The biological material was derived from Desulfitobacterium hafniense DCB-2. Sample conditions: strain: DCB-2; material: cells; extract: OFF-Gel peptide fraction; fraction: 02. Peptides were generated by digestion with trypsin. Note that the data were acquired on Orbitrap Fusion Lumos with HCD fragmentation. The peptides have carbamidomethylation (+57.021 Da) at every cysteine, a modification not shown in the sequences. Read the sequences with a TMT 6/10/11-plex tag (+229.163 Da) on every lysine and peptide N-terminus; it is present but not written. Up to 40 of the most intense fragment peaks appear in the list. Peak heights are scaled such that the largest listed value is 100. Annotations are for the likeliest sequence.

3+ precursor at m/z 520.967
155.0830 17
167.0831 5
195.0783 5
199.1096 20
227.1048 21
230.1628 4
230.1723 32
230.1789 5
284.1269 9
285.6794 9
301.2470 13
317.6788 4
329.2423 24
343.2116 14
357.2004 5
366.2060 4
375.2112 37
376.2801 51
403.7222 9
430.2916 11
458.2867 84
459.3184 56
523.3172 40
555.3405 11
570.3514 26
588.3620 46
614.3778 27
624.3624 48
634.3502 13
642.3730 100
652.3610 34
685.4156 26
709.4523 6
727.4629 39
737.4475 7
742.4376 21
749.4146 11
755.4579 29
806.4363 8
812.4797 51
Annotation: 376.2801 -> y1 | 523.3172 -> y2 | 652.3610 -> y3 | 749.4146 -> y4 | 375.2112 -> y4 2+ | 806.4363 -> y5 | 403.7222 -> y5 2+ | 329.2423 -> b1 | 458.2867 -> b2 | 555.3405 -> b3 | 642.3730 -> b4 | 755.4579 -> b5 | 812.4797 -> b6 | 459.3184 -> y2-CH4SO | 588.3620 -> y3-CH4SO | 634.3502 -> y3-H2O | 317.6788 -> y3-H2O 2+ | 685.4156 -> y4-CH4SO | 343.2116 -> y4-CH4SO 2+ | 366.2060 -> y4-H2O 2+ | 742.4376 -> y5-CH4SO | 624.3624 -> b4-H2O | 737.4475 -> b5-H2O | 301.2470 -> a1 | 430.2916 -> a2 | 614.3778 -> a4 | 727.4629 -> a5 | 155.0830 -> GP internal | 199.1096 -> EP-CO internal | 227.1048 -> EP internal | 284.1269 -> GPE internal | 230.1723 -> intact tag
Plausible peptides: {"VEPSLGPEM(ox)K": 0.99}
Theoretical neutral mass: 1559.8635 Da
Explained intensity: 93%
Bond coverage: 9 of 9
Source protein: Carbamoyl phosphate synthase large chain (carB, B8FT10)
Observed mass: 1559.879 Da
Residues whose order the peaks leave open: none